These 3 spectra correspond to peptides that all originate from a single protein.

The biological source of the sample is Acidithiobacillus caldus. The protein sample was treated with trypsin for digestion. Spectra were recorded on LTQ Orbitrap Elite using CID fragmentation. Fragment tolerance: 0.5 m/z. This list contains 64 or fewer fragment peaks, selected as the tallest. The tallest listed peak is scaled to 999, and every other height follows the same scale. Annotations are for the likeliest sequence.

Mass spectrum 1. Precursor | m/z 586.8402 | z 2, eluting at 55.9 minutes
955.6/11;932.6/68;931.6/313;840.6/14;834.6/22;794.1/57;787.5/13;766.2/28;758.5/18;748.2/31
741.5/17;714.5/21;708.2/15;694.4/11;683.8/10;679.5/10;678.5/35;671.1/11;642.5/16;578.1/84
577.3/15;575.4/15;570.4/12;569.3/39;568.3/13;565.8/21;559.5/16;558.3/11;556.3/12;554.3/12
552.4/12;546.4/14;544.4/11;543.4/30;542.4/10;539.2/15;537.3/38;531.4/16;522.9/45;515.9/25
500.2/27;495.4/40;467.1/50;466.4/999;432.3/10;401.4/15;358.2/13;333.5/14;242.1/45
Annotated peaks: 678.5 = y6 | 834.6 = y8 +GV | 931.6 = y9 +P | 466.4 = y9^2 | 522.9 = y10^2 +I | 242.1 = b3 +AGI | 495.4 = b6 +PGV | 578.1 = prec-H2O^2 | 679.5 = y6+i | 932.6 = y9+i
Suggested sequence: AGIPGVFVVDAK
Confidence: 99%

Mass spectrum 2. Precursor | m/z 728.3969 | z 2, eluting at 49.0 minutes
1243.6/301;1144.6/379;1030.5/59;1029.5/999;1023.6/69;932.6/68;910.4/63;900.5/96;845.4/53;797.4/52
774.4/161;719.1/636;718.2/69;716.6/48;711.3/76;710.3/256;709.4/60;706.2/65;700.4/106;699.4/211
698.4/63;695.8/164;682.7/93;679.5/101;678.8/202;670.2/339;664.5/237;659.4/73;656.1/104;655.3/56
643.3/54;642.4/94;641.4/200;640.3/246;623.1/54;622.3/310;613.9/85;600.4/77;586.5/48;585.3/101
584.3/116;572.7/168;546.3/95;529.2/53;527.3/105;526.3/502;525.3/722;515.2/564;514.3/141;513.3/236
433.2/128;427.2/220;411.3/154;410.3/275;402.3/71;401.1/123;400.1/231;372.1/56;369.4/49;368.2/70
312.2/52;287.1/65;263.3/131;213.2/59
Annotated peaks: 433.2 = y4 | 546.3 = y5 +I | 659.4 = y6 +L | 774.4 = y7 +D | 845.4 = y8 +A | 1029.5 = y10 +PS | 515.2 = y10^2 | 1144.6 = y11 +D | 572.7 = y11^2 | 1243.6 = y12 +V | 622.3 = y12^2 | 213.2 = b2 +IV | 312.2 = b3 +V | 427.2 = b4 +D | 797.4 = b8 | 910.4 = b9 +L | 1023.6 = b10 +I | 529.2 = y5-NH3 | 410.3 = b4-NH3 | 719.1 = prec-H2O^2 | 1030.5 = y10+i
Suggested sequence: IVVDPSADLINGSR
Confidence: 99%

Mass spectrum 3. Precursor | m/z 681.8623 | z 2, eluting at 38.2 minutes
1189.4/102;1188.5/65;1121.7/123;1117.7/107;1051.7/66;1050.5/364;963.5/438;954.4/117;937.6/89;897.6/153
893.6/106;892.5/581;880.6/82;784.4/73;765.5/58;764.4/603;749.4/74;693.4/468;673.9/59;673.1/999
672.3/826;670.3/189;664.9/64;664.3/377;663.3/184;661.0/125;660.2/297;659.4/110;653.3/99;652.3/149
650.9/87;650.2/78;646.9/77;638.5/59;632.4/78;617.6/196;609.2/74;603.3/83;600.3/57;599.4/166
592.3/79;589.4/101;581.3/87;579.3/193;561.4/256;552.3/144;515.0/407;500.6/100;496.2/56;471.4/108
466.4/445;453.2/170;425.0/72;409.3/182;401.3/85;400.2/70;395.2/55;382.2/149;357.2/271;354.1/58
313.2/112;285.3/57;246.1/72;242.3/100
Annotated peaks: 246.1 = y2 +AR | 409.3 = y3 +Y | 466.4 = y4 +G | 579.3 = y5 +L | 693.4 = y6 +N | 764.4 = y7 +A | 892.5 = y8 +Q | 963.5 = y9 +A | 1050.5 = y10 +S | 242.3 = b3 +AGI | 313.2 = b4 +A | 400.2 = b5 +S | 471.4 = b6 +A | 599.4 = b7 +Q | 670.3 = b8 +A | 784.4 = b9 +N | 897.6 = b10 +L | 954.4 = b11 +G | 1188.5 = b13 +YA | 382.2 = b5-H2O | 453.2 = b6-H2O | 581.3 = b7-H2O | 652.3 = b8-H2O | 285.3 = a4 | 561.4 = y11^2 or y5-H2O | 673.1 = prec-H2O^2 | 600.3 = b7+i | 765.5 = y7+i | 893.6 = y8+i | 1051.7 = y10+i
Suggested sequence: AGIASAQANLGYAR
Confidence: 99%

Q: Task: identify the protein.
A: Efflux transporter periplasmic adaptor subunit (BAE27_14425, A0A1E7YJA6).

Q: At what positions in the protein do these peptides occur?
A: AGIASAQANLGYAR (162-175), AGIPGVFVVDAK (298-309), IVVDPSADLINGSR (339-352).

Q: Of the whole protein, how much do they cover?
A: The peptides include 40 of the 361 residues of the protein (11%).